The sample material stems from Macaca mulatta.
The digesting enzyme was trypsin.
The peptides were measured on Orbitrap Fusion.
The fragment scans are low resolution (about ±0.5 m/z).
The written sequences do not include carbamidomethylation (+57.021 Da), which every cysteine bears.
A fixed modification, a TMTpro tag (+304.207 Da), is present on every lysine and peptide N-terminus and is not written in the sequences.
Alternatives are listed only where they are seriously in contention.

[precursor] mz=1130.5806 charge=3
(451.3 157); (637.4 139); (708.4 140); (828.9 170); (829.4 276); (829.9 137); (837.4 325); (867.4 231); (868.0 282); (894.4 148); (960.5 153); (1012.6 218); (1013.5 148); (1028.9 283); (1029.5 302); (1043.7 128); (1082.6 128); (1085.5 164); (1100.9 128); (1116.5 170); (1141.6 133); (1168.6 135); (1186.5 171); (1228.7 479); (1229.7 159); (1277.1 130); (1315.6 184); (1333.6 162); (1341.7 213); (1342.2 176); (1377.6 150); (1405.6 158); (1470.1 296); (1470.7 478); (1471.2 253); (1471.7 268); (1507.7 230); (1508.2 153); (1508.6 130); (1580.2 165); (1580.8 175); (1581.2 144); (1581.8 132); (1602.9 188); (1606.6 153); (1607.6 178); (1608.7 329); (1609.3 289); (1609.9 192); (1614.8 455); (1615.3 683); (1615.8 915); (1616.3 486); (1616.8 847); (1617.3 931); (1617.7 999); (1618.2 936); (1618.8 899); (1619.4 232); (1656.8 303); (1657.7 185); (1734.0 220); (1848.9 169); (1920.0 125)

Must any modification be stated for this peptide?
None to report.

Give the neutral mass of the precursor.
Neutral mass = 3 × (m/z − 1.00728) = 3388.720 Da.

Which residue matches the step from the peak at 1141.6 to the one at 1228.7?
The two peaks differ by 87.1; this matches serine (S), residue mass 87.0.

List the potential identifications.
#1 AFNAETFTFHADMCTLSEKEK (0.99)

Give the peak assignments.
451.3 → y1
637.4 → b3
708.4 → b4
829.4 → b12 2+
837.4 → b5
867.4 → y9 2+
894.4 → b13 2+
960.5 → y11 2+
1012.6 → y3
1013.5 → y3 iso1
1029.5 → y12 2+
1085.5 → b7
1116.5 → b17-NH3 2+ or b17-H2O 2+
1141.6 → y4
1168.6 → b8-H2O
1186.5 → b8
1228.7 → y5
1229.7 → y5 iso1
1277.1 → y16 2+
1315.6 → b9-H2O
1333.6 → b9
1342.2 → y17 2+
1377.6 → y18 2+
1405.6 → b19 2+
1470.1 → b20 2+
1470.7 → b10
1507.7 → y20 2+
1602.9 → y8
1656.8 → b12
1657.7 → b12 iso1
1734.0 → y9
1848.9 → y10
1920.0 → y11